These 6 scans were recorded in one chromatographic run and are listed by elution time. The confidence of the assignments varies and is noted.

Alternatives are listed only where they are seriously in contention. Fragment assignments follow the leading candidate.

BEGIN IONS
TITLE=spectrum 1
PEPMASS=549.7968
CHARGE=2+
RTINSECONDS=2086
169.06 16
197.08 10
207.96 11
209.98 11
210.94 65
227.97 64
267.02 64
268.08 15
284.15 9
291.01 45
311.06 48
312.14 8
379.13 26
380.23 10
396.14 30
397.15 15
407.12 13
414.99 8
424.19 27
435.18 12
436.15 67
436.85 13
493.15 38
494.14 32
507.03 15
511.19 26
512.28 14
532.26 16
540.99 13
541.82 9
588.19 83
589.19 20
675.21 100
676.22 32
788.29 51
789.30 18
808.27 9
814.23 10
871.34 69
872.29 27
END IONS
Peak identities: {"291.01": "y3", "588.19": "y6", "675.21": "y7", "788.29": "y8", "871.34": "y9", "436.15": "y9++", "227.97": "b2", "311.06": "b3", "424.19": "b4", "511.19": "b5", "808.27": "b8", "209.98": "b2-H2O", "210.94": "b2-NH3", "407.12": "b4-NH3", "396.14": "a4", "493.15": "y10++ or b5-H2O", "540.99": "precursor-H2O++", "589.19": "y6 iso1", "676.22": "y7 iso1", "789.30": "y8 iso1", "872.29": "y9 iso1"}
Candidate sequences:
1. LNT[-18.0106]LSPAEGSK (confidence 90%)
Formula: C47H79N13O17; Precursor mass error: +6.7 ppm; Intensity explained: 73%; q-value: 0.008

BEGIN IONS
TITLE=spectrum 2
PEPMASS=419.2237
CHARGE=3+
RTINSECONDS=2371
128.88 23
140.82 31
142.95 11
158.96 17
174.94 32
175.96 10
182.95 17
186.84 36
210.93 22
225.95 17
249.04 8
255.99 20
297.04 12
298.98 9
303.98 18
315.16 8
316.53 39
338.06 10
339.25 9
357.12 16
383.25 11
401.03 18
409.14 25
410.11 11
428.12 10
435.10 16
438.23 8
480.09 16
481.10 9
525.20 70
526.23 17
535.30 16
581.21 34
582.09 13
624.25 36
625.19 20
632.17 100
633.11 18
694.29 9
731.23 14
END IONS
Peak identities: {"174.94": "y1", "303.98": "y2", "435.10": "y3", "632.17": "y6", "316.53": "y6++", "731.23": "y7", "535.30": "y10++", "186.84": "b2", "315.16": "b3", "525.20": "b5", "624.25": "b6", "297.04": "b3-H2O", "158.96": "a2", "357.12": "y7-H2O++ or y10+++", "526.23": "b5 iso1", "633.11": "y6 iso1"}
Candidate sequences:
1. ADKPLVGT[-18.0106]GMER (confidence 85%)
Formula: C53H90N16O17S; Precursor mass error: +8.1 ppm; Intensity explained: 56%; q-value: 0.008

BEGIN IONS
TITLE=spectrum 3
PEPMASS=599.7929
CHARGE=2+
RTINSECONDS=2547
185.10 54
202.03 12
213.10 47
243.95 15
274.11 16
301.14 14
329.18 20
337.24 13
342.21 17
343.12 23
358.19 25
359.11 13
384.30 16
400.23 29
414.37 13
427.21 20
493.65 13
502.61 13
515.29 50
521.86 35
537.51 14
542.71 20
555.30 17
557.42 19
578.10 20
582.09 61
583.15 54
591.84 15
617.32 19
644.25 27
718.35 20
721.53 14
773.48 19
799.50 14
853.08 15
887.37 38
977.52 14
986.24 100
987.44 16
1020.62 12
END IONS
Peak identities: {"329.18": "y3", "400.23": "y4", "515.29": "y5", "644.25": "y6", "887.37": "y8", "986.24": "y9", "493.65": "y9++", "213.10": "b2", "427.21": "b4", "555.30": "b5", "799.50": "b7", "185.10": "a2", "987.44": "y9 iso1"}
Candidate sequences:
1. LVVDQEDAD[-18.0106]GR (confidence 85%)
Formula: C49H79N15O20; Precursor mass error: +7.2 ppm; Intensity explained: 45%; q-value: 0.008

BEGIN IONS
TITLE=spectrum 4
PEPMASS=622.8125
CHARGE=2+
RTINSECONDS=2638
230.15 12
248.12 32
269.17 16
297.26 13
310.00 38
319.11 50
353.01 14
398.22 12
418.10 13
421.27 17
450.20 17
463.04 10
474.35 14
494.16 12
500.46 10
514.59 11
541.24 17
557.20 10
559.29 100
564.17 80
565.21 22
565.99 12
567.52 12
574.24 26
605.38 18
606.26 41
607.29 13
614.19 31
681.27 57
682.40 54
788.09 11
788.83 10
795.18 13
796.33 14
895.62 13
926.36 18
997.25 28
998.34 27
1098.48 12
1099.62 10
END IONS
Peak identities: {"248.12": "y2", "319.11": "y3", "450.20": "y4", "564.17": "y5", "681.27": "b6", "795.18": "b7", "398.22": "b7++", "926.36": "b8", "997.25": "b9", "1098.48": "b10", "230.15": "y2-H2O", "269.17": "a3", "565.21": "y5 iso1", "1099.62": "b10 iso1"}
Candidate sequences:
1. AN[-17.0265]QRLDNMATK (confidence 60%)
2. ANQ[-17.0265]RLDNMATK (confidence 15%)

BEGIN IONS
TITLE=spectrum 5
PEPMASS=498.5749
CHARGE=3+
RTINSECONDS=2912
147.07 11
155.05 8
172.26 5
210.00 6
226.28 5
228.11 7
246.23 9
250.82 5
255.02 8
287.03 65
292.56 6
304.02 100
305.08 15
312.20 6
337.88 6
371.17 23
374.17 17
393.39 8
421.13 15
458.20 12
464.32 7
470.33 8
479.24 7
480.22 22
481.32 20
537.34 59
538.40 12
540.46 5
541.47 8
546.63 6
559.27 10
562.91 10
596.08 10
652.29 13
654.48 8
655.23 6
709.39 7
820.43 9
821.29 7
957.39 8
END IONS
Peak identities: {"147.07": "y1", "246.23": "y2", "374.17": "y3", "537.34": "y4", "652.29": "y5", "709.39": "y6", "596.08": "y11++", "304.02": "b2", "458.20": "b4", "559.27": "b5", "393.39": "b7++", "957.39": "b9", "479.24": "b9++", "228.11": "y2-H2O", "287.03": "b2-NH3", "470.33": "b9-H2O++", "538.40": "y4 iso1"}
Candidate sequences:
1. FRPGTD[-18.0106]EGDYQVK (confidence 40%)
2. FRPGTDE[-18.0106]GDYQVK (confidence 35%)
3. FRPGT[-18.0106]DEGDYQVK (confidence 10%)

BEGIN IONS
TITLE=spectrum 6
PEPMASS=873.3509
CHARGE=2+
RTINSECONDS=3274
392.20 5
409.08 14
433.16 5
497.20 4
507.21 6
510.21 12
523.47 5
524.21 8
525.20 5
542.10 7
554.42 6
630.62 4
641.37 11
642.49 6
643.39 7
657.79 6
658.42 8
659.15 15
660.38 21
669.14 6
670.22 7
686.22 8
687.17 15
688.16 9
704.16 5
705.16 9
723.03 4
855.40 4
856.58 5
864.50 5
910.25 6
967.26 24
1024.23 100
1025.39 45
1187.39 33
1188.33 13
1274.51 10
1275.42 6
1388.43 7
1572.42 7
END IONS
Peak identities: {"409.08": "y3", "510.21": "y4", "641.37": "y5", "910.25": "y8", "967.26": "y9", "1024.23": "y10", "1187.39": "y11", "1274.51": "y12", "1388.43": "y13", "392.20": "y3-NH3", "542.10": "b6-NH3", "704.16": "b7-H2O", "705.16": "b7-NH3", "642.49": "y5 iso1", "1025.39": "y10 iso1", "1188.33": "y11 iso1", "1275.42": "y12 iso1"}
Candidate sequences:
1. GNGENSYGGN[-17.0265]GDMTYAR (confidence 70%)

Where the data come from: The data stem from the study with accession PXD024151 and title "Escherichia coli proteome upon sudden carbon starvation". The sample under study is from Escherichia coli. Experimental condition: material: cells. Enzymatic digestion was performed using trypsin. Acquired on LTQ Orbitrap Elite with CID. MS2 resolution: low (0.5 m/z tolerance).